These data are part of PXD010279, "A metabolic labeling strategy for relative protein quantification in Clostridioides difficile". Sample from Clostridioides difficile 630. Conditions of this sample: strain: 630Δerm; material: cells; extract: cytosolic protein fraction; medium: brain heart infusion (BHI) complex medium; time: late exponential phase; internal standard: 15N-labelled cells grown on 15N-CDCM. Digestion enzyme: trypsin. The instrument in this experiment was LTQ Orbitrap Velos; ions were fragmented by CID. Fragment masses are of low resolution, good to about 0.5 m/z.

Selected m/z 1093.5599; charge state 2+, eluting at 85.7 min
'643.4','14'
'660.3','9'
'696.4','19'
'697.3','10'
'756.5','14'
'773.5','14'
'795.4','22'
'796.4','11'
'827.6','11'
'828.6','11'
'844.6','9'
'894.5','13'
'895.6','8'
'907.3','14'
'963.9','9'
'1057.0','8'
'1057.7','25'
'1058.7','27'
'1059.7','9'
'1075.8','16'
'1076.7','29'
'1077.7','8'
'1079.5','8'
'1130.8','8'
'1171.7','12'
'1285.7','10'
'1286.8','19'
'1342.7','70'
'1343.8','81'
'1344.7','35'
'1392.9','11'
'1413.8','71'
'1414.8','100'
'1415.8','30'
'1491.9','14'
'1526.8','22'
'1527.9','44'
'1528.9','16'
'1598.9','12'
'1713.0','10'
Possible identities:
  IFITNAIAGDIYVVMAMTDK [very strong]
Mods: none; Molecular formula: C99H160N22O29S2; Monoisotopic mass: 2185.1163 Da; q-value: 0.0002; Protein match: Butyryl-CoA dehydrogenase (bcd2, Q18AQ1); Taxon: Clostridioides difficile; Neutral mass: 2185.105 Da; Residues whose order the peaks leave open: I1-F2, T4-A6, D10-I11, M15-K20
Fragment ions:
643.4	b6-17
696.4	y6
697.3	y6 iso1
756.5	b7-17
773.5	b7
795.4	y7
796.4	y7 iso1
827.6	b8-17
844.6	b8
894.5	y8
895.6	y8 iso1
907.3	y17^2+
963.9	y18^2+
1057.7	y9
1285.7	y11
1342.7	y12
1413.8	y13
1526.8	y14